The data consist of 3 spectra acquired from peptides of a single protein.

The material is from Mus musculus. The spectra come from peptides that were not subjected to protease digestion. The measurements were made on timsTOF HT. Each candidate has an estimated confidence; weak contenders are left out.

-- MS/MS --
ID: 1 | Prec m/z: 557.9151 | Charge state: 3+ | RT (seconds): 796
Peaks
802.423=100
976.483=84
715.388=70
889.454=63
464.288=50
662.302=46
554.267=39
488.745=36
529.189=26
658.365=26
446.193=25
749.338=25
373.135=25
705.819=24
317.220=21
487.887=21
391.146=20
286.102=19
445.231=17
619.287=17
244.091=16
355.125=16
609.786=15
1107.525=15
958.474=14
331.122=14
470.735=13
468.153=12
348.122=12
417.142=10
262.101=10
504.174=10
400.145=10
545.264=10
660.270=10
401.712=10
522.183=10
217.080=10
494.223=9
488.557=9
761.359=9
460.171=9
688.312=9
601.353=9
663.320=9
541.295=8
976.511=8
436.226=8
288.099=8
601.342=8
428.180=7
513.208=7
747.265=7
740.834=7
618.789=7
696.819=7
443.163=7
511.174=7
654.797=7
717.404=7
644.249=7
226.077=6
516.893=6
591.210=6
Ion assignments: y3+ at 317.220; y4+ at 464.288; y5+ at 601.342; y6+ at 658.365; y7+ at 715.388; y8+ at 802.423; y8++ at 401.712; y9+ at 889.454; y9++ at 445.231; y10+ at 976.483; y10++ at 488.745; y11+ at 1107.525; y11++ at 554.267; y12++ at 618.789; y13++ at 662.302; y14++ at 705.819; y15++ at 749.338; b3+ at 262.101; y9-H2O++ at 436.226; y10-H2O+ at 958.474; y11-H2O++ at 545.264; y12-H2O++ at 609.786; y14-H2O++ at 696.819; y15-NH3++ at 740.834; b3-H2O+ at 244.091; b4-H2O+ at 331.122; internal-SE at 217.080; internal-SEM at 348.122; internal-SSSE at 391.146
First choice: SSSSSEMSSSGGHFGLK
Confidence: 99%
Could also be: nothing close

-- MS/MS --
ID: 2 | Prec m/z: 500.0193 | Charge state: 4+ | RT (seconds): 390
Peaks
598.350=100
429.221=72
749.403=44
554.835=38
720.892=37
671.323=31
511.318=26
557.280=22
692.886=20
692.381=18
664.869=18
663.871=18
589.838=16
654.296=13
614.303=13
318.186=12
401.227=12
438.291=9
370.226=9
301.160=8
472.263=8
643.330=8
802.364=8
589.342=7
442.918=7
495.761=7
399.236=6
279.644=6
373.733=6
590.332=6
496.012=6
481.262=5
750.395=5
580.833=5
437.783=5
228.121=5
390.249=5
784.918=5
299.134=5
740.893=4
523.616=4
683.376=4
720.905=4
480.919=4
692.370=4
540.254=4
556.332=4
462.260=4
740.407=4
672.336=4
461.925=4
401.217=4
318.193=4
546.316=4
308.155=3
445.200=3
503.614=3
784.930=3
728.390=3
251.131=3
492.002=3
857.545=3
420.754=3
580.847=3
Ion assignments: y3+ at 390.249; y6++ at 373.733; y7++ at 437.783; y8++ at 511.318; y9++ at 554.835; y9+++ at 370.226; y10++ at 598.350; y10+++ at 399.236; y11++ at 663.871; y11+++ at 442.918; y12++ at 692.381; y12+++ at 461.925; y13++ at 720.892; y14++ at 749.403; y15++ at 784.918; y15+++ at 523.616; b3+ at 301.160; b4+ at 429.221; b6+ at 557.280; b7+ at 614.303; b8+ at 671.323; b9+ at 802.364; b10++ at 445.200; y9-NH3++ at 546.316; y10-H2O++ at 589.342; y10-NH3++ at 589.838; y12-H2O++ at 683.376; y14-NH3++ at 740.893; b6-NH3+ at 540.254; b8-NH3+ at 654.296; a4+ at 401.227; a8+ at 643.330; parent-NH3++++ at 495.761; y12+++ isotope at 462.260; parent-NH3++++ isotope at 496.012; y12++ isotope at 692.886
First choice: RGSQAGGGMSSFKTRVKSR
Confidence: 99%
Could also be: nothing close

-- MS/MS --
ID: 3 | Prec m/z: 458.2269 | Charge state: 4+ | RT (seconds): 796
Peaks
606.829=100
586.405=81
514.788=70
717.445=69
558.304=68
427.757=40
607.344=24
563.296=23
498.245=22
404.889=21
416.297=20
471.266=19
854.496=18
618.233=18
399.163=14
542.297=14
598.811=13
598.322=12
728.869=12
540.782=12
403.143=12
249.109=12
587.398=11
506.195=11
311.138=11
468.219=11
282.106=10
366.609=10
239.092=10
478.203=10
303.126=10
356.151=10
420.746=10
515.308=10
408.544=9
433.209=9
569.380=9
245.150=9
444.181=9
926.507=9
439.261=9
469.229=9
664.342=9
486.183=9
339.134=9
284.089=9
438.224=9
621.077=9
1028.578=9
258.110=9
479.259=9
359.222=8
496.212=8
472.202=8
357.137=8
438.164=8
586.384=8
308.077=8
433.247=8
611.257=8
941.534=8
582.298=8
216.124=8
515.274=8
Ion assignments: y3+ at 416.297; y5+ at 586.405; y6+ at 717.445; y6++ at 359.222; y7+ at 854.496; y7++ at 427.757; y8+ at 941.534; y8++ at 471.266; y9+ at 1028.578; y9++ at 514.788; y10++ at 558.304; y11++ at 606.829; y11+++ at 404.889; y12++ at 664.342; y13++ at 728.869; b3+ at 303.126; b6+ at 618.233; y5-NH3+ at 569.380; y11-NH3++ at 598.322; b4-H2O+ at 356.151; b4-NH3+ at 357.137; b5-NH3+ at 486.183; internal-SSSH at 399.163; internal-SAED at 403.143; internal-PSSSH at 496.212
First choice: SQSAEDPSSSHMGIKIR
Confidence: 98%
Could also be: nothing close

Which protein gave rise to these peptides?
Seminal vesicle secretory protein 5 (Svs5, P30933).

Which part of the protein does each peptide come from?
SQSAEDPSSSHMGIKIR (27-43), SSSSSEMSSSGGHFGLK (83-99), RGSQAGGGMSSFKTRVKSR (101-119).

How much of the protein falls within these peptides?
53 of its 122 residues (43%).